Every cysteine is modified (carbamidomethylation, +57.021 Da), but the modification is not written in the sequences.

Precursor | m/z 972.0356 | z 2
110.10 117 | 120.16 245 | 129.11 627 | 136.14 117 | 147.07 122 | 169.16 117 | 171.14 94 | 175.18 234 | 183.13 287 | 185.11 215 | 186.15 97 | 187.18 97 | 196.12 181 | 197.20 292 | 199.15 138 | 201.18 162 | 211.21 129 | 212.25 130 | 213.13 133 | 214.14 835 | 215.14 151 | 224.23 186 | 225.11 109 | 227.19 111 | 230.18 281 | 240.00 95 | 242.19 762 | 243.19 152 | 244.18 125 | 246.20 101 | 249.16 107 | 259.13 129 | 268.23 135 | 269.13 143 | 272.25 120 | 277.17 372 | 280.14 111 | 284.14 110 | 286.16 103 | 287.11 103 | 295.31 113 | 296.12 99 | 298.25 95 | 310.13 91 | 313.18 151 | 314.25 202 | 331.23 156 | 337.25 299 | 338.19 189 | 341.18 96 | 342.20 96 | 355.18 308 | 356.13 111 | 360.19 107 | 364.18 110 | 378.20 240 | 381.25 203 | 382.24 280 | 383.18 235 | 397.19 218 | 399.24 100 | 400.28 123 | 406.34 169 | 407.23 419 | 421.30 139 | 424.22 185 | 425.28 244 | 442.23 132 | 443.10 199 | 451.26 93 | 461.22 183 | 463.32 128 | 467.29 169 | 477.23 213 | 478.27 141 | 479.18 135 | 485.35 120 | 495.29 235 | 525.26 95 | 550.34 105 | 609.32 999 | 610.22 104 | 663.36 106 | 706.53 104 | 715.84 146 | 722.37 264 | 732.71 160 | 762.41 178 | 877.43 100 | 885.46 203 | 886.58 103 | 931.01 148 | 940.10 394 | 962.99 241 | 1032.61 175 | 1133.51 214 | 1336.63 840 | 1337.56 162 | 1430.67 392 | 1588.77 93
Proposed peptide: QIISAPSLTFYLPEHVK
Probability: 0.99
Other possibilities: n/a
Molecular formula: C92H143N21O25
Theoretical neutral mass: 1942.0564 Da
Intensity explained: 38%
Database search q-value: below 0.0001
Neutral mass: 1942.057 Da
Marked peaks: 110.10 (imm H), 120.16 (imm F), 129.11 (y1-H2O), 136.14 (imm Y), 147.07 (y1), 214.14 (a2), 242.19 (b2), 246.20 (y2), 337.25 (b3-H2O), 355.18 (b3), 383.18 (y3), 424.22 (b4-H2O), 425.28 (b4-NH3), 442.23 (b4), 485.35 (a5), 495.29 (b5-H2O), 609.32 (y5), 715.84 (y12(2+)), 722.37 (y6), 885.46 (y7), 886.58 (y7 13C), 962.99 (precursor-H2O(2+)), 1032.61 (y8), 1133.51 (y9), 1430.67 (y12), 1588.77 (y14)

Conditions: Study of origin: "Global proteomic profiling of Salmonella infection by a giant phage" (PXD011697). The biological material was derived from Salmonella phage SPN3US. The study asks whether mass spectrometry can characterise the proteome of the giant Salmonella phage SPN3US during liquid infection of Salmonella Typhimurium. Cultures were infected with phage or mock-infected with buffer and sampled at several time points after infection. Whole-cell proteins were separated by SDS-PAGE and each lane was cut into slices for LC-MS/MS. Recorded for this sample: material: cells; medium: M9CA medium with glucose. enzyme=trypsin. Source instrument: Orbitrap Fusion Lumos. Fragment m/z values are accurate only to about 0.5.